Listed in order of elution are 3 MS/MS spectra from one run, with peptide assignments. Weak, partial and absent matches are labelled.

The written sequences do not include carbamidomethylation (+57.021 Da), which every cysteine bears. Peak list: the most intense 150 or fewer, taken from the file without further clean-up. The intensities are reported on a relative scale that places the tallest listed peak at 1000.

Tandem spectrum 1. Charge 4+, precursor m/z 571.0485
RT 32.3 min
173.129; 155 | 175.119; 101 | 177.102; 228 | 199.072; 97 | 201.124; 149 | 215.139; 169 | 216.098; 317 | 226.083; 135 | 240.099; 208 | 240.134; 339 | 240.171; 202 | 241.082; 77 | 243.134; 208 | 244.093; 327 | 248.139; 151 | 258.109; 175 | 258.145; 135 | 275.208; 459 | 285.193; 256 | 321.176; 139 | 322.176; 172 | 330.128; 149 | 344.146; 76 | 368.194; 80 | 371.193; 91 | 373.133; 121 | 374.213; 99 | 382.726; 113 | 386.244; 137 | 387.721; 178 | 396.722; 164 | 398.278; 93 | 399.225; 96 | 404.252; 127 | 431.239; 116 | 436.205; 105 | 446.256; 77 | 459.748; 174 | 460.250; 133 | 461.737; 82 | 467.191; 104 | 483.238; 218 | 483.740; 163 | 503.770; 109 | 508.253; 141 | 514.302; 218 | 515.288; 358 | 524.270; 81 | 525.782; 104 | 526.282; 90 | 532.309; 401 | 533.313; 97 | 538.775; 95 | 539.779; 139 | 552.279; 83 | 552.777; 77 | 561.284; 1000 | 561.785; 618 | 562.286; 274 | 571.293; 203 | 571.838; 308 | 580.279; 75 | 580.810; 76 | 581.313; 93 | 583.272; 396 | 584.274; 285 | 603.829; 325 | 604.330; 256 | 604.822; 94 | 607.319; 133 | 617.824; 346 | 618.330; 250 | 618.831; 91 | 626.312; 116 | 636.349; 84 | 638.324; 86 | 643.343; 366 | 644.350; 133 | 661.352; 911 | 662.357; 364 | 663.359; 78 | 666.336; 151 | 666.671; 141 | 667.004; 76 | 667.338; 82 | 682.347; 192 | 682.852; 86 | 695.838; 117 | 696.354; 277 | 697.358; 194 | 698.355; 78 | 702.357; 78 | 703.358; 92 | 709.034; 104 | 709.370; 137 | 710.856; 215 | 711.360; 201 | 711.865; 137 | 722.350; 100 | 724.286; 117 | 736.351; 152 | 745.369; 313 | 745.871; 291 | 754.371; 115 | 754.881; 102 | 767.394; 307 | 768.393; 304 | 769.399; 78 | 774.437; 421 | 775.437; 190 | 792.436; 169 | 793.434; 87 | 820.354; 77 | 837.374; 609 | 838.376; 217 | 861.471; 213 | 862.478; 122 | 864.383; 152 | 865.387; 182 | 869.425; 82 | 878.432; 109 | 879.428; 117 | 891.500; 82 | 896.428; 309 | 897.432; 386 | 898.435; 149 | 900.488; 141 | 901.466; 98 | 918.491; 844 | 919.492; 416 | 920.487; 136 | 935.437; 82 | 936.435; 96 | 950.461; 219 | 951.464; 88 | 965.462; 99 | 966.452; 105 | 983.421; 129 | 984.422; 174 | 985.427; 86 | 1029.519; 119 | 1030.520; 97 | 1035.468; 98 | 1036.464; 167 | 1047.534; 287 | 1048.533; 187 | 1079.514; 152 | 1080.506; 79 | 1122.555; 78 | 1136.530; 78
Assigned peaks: no assignments
Candidate peptides: not identified

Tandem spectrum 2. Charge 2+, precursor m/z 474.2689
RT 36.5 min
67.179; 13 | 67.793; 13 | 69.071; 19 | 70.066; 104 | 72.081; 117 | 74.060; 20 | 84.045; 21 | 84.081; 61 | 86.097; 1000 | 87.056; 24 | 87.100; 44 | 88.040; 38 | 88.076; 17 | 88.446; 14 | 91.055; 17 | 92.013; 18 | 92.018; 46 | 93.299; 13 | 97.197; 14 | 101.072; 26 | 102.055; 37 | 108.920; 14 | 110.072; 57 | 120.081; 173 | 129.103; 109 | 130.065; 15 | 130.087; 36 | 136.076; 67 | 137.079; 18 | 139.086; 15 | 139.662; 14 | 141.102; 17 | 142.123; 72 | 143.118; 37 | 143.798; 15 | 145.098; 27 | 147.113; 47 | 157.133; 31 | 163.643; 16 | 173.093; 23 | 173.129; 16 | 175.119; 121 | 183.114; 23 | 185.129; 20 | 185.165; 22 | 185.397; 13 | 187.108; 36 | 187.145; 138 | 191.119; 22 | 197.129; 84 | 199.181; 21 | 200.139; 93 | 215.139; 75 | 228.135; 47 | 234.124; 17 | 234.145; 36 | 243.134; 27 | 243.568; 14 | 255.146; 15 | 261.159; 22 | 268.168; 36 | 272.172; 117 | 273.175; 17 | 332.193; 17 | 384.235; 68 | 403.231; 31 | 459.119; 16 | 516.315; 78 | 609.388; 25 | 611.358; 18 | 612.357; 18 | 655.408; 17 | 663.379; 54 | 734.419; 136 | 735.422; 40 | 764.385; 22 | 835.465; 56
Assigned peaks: no assignments
Candidate peptides: unknown

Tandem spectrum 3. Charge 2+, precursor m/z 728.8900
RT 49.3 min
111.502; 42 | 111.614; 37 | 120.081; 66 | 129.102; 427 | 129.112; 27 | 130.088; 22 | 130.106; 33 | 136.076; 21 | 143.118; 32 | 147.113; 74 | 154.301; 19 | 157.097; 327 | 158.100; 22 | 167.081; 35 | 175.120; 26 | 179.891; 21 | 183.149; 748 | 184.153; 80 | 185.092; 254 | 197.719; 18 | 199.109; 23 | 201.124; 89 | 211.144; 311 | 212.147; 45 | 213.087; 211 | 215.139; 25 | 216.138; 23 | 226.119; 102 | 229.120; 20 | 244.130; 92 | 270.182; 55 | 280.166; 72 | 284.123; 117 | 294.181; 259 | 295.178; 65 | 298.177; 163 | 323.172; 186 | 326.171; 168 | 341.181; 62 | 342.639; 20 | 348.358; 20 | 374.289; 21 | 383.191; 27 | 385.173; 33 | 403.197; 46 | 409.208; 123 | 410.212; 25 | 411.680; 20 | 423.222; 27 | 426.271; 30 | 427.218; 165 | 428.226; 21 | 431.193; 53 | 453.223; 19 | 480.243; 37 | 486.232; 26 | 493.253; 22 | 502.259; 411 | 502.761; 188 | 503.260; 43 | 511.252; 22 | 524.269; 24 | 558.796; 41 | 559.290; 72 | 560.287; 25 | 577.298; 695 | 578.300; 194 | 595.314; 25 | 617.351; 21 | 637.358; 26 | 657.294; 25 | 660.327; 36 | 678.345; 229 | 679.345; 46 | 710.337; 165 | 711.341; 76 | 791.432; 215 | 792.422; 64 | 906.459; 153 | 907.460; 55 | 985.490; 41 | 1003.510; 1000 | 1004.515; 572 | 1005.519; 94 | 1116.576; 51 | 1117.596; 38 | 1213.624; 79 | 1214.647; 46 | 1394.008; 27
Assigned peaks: no assignments
Candidate peptides: none found

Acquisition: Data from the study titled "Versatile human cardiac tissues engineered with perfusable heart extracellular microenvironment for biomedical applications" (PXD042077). The biological material was derived from Sus scrofa domesticus. Conditions of this sample: material: decellularized heart extracellular matrix hydrogel. Enzymatic digestion was performed using trypsin. The mass spectrometer used was Q Exactive HF, with HCD as the fragmentation method.